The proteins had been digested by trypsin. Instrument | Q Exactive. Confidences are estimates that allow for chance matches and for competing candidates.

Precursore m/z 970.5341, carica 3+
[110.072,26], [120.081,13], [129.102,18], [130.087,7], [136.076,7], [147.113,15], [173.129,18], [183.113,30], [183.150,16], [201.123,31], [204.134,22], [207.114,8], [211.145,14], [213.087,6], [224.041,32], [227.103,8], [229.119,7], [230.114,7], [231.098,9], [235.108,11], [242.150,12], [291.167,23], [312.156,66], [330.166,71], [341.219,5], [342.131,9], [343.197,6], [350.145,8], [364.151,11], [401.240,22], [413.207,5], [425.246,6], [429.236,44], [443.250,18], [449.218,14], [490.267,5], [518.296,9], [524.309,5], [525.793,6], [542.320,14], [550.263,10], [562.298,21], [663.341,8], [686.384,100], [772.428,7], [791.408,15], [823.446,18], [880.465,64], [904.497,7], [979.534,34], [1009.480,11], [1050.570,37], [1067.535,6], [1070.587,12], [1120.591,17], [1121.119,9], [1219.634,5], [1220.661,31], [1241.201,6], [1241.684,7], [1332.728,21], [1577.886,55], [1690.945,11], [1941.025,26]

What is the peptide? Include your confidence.
VTEVLQTPDHVLPLFGLAVGHPANLSGK [99%]

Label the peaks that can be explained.
686.384 y7, 330.166 b3, 312.156 b3-18, 880.465 y9, 1577.886 y16, 429.236 b4, 1050.570 y11, 979.534 y10, 201.123 b2, 1220.661 y13, 183.113 b2-18, 110.072 immonium H, 291.167 y3, 204.134 y2, 401.240 a4, 562.298 internal-PDHVL, 1332.728 b12, 823.446 y8, 173.129 a2, 443.250 internal-TEVL, 129.102 y1-18, 183.150 internal-LP-28, 147.113 y1, 211.145 internal-LP, 542.320 b5, 449.218 internal-PDHV, 120.081 immonium F, 242.150 internal-LQ, 1690.945 y17, 518.296 y5, 231.098 internal-TE, 350.145 internal-PDH, 230.114 internal-QT, 130.087 y1-17, 229.119 internal-EV, 1241.201 y24^2, 525.793 y11^2, 213.087 internal-PD, 343.197 internal-LQT, 524.309 b5-18, 341.219 internal-VLQ, 1219.634 b11, 490.267 y10^2

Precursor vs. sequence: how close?
Against the calculated m/z of 970.5343, the error is -0.2 ppm.

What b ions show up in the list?
b2, b3, b4, b5, b11 and b12.

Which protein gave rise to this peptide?
FMN reductase (NADPH) (nfrA1, P39605), residues 145 to 172.

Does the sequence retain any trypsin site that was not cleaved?
No missed cleavages.